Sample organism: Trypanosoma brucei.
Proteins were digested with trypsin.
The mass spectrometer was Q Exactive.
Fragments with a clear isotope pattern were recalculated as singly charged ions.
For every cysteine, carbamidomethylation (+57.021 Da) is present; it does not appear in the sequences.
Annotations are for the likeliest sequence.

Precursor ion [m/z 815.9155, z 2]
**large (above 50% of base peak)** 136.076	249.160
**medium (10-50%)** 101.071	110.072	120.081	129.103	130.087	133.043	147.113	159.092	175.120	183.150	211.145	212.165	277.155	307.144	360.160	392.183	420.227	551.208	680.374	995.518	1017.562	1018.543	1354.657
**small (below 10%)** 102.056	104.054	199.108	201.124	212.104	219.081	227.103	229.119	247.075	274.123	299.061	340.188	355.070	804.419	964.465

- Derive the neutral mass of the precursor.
  It is 1629.816 Da, since (m/z − 1.00728) × 2 gives that value.

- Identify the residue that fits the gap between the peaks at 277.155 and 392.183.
  The peaks are 115.028 apart, matching aspartate (D) with residue mass 115.027.

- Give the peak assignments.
  147.113 is y1 | 307.144 is y2 | 420.227 is y3 | 680.374 is y5 | 995.518 is y8 | 1354.657 is y11 | 277.155 is b2 | 392.183 is b3 | 129.103 is y1-18 | 130.087 is y1-17 | 249.160 is a2 | 201.124 is int. TV | 219.081 is int. DM-28 | 229.119 is int. ID | 247.075 is int. DM | 274.123 is int. LC | 360.160 is int. IDM | 104.054 is imm(M) | 120.081 is imm(F) | 133.043 is imm(C(cam)) | 136.076 is imm(Y)

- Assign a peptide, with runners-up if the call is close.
  YIDMLDTVFILCK (high, 99%)

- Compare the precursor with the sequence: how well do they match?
  A theoretical m/z of 815.9146 puts the error at +1.1 ppm.